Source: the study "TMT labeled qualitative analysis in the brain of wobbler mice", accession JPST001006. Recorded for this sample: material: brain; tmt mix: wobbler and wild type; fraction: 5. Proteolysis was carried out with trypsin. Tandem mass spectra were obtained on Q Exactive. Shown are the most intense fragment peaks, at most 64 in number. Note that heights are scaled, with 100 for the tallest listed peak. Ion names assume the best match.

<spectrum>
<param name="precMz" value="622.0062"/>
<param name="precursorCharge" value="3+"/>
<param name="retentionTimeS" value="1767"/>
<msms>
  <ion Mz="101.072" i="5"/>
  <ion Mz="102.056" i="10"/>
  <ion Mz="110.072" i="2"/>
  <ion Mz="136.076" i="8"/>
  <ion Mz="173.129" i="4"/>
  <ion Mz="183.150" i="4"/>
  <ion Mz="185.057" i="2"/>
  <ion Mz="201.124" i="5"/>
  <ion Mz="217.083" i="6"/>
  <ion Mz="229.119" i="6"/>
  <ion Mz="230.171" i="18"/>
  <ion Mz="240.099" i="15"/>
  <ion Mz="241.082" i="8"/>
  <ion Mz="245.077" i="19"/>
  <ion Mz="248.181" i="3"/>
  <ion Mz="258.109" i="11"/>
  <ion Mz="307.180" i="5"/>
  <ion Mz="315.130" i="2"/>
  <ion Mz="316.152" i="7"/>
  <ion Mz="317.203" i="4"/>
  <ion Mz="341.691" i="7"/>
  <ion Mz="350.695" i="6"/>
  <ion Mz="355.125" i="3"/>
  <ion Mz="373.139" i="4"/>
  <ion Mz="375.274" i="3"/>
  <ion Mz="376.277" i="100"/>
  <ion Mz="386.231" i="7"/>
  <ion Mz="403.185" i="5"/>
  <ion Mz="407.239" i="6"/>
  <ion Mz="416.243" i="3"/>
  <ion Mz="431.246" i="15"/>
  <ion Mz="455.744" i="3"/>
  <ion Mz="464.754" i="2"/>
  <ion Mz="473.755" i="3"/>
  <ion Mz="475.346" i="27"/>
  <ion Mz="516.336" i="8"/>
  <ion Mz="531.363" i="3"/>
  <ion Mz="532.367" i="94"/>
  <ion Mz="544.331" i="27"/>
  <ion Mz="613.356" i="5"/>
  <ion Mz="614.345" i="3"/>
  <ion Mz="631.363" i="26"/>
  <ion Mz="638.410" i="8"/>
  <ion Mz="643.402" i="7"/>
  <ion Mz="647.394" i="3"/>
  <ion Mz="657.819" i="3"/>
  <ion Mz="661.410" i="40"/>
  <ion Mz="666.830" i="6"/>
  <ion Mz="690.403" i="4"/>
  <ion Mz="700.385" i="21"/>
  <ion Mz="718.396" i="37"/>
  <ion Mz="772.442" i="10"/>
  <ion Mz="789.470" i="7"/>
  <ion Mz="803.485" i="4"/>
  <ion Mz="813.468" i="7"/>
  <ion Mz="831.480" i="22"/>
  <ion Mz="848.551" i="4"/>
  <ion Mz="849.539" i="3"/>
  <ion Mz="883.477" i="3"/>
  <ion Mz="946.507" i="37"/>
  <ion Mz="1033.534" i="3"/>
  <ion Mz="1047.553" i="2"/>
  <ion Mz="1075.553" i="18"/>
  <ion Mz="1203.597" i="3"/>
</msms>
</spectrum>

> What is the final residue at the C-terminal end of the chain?
Lysine, i.e. K.

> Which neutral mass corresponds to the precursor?
1862.997 Da, where the mass equals 3 times (m/z − 1.00728).

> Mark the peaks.
376.277: y1, 475.346: y2, 532.367: y3, 661.410: y4, 789.470: y5, 1033.534: y7, 317.203: b1, 431.246: b2, 544.331: b3, 631.363: b4, 718.396: b5, 831.480: b6, 946.507: b7, 1075.553: b8, 643.402: y4-H2O, 772.442: y5-NH3, 386.231: y5-H2O 2+, 613.356: b4-H2O, 700.385: b5-H2O, 813.468: b6-H2O, 516.336: a3, 690.403: a5, 803.485: a6, 1047.553: a8, 173.129: internal-IS-CO, 201.124: internal-IS, 217.083: internal-DE-CO, 229.119: internal-LD, 240.099: internal-EQ-H2O, 245.077: internal-DE, 258.109: internal-EQ, 315.130: internal-QEG, 316.152: internal-SLD, 355.125: internal-DEQ-H2O, 373.139: internal-DEQ, 403.185: internal-SSLD, 101.072: immonium Q, 102.056: immonium E, 230.171: cleaved tag

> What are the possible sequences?
(+229.16)-SNISSLDEQEGVK(+229.16) (0.99)

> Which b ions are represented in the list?
b1, b2, b3, b4, b5, b6, b7 and b8.